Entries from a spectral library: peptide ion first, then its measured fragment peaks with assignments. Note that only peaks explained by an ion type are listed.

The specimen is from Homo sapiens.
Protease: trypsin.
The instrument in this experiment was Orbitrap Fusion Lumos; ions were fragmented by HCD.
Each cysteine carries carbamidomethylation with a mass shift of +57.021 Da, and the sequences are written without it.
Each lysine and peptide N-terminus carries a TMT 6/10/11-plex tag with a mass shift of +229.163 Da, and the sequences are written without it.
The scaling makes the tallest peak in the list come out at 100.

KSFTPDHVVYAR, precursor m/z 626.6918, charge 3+
> 110.070 / 27 immonium H
> 175.117 / 42 y1
> 230.169 / 33 intact tag
> 294.217 / 9 b1^2+
> 337.733 / 15 b2^2+
> 409.219 / 10 y3
> 411.267 / 23 b3^2+
> 461.790 / 28 b4^2+
> 508.287 / 23 y4
> 567.831 / 100 b6^2+
> 607.353 / 24 y5
> 636.360 / 46 b7^2+
> 636.861 / 47 b7^2+ 13C
> 685.894 / 11 b8^2+
> 686.396 / 16 b8^2+ 13C
> 744.414 / 73 y6
> 859.442 / 9 y7
> 956.494 / 35 y8
Est. probability: 99%